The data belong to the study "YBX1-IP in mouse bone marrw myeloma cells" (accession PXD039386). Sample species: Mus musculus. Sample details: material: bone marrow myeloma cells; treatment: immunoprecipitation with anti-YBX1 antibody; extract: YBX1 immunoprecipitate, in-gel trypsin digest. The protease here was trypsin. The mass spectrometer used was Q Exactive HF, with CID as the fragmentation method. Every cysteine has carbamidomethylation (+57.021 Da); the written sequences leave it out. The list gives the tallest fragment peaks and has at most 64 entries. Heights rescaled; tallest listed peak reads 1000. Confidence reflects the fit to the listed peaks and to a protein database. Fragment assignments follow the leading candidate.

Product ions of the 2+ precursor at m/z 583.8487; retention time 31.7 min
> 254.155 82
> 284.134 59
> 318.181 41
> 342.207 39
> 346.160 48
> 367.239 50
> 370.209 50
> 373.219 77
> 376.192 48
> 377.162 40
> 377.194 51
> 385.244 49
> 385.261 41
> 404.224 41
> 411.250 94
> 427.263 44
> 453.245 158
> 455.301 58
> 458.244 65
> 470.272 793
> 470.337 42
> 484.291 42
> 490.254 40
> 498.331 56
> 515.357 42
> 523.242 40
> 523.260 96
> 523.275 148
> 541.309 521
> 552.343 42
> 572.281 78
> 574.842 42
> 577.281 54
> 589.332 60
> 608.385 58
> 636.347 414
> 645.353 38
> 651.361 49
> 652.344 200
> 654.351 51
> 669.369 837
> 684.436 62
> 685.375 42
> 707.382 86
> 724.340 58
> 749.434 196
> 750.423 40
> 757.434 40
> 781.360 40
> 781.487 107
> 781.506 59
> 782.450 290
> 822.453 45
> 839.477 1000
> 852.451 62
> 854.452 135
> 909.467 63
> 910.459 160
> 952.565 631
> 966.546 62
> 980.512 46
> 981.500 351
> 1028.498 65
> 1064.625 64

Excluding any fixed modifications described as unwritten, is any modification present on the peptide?
None to report.

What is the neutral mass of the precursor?
The calculation (m/z − 1.00728) × 2 returns 1165.683 Da.

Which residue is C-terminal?
Arginine, symbol R.

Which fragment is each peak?
b4-H2O = 367.239, internal-GLQA = 370.209, y3 = 373.219, b4 = 385.244, y4-NH3 = 453.245, y4 = 470.272, a5 = 470.337, b5 = 498.331, y5 = 541.309, prec-H2O(2+) = 574.842, y6-H2O = 651.361, y6-NH3 = 652.344, y6 = 669.369, y7 = 782.450, y8-NH3 = 822.453, y8 = 839.477, y9 = 952.565

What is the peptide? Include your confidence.
TLLGLQAPPTR
Assignment confidence: very high
Other contenders: none close

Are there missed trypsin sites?
Zero.

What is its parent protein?
Eukaryotic translation initiation factor 3 subunit A (Eif3a, P23116), residues 357 to 367.

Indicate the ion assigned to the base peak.
The peak at m/z 839.477 is the ion y8, which here means the last 8 residues (GLQAPPTR), charge 1+.